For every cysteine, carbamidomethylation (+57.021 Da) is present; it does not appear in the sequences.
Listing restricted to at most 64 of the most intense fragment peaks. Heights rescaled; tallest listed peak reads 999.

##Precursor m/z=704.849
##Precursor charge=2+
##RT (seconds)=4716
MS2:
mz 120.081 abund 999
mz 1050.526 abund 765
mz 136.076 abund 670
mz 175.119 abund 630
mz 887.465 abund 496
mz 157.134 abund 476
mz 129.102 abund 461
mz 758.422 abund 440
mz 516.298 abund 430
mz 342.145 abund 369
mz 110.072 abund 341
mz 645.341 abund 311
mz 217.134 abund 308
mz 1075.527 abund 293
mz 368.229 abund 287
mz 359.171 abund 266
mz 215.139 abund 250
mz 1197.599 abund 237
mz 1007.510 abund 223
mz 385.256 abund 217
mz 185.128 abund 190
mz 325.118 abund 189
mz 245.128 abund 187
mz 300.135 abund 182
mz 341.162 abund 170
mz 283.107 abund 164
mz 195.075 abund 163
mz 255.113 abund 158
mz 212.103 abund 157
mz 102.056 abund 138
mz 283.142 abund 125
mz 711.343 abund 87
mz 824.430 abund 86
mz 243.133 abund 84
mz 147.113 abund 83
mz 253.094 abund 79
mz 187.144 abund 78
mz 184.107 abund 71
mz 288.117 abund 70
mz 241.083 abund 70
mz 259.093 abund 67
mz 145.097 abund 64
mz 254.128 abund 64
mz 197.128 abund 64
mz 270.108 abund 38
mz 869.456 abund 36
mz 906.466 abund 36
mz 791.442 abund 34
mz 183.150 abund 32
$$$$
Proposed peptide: NPFYEIEMPIR [very high, 99%]
PTMs: none; Matched intensity: 67%
Assignments:
- imm(E), 102.056
- imm(F), 120.081
- imm(Y), 136.076
- y(1), 175.119
- a(2), 184.107
- b(2)-17, 195.075
- b(2), 212.103
- EI-28 internal, 215.139
- PF-28 internal, 217.134
- EI internal, 243.133
- PF internal, 245.128
- b(3)-18, 341.162
- b(3)-17, 342.145
- b(3), 359.171
- y(3)-17, 368.229
- y(3), 385.256
- y(4), 516.298
- y(5), 645.341
- y(6), 758.422
- y(7)-18, 869.456
- y(7), 887.465
- y(8), 1050.526
- y(9), 1197.599

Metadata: Sample origin: Arabidopsis thaliana. Recorded for this sample: strain: Col-0; material: roots; treatment: naphthyl acetic acid; dose: 5 µM; time: 3 days after treatment (17 days growth); medium: 0.3x Murashige and Skoog, 1% sucrose, liquid; extract: anti-GFP co-immunoprecipitation of crosslinked microsomes. enzyme=trypsin. Instrument for these spectra: Q Exactive.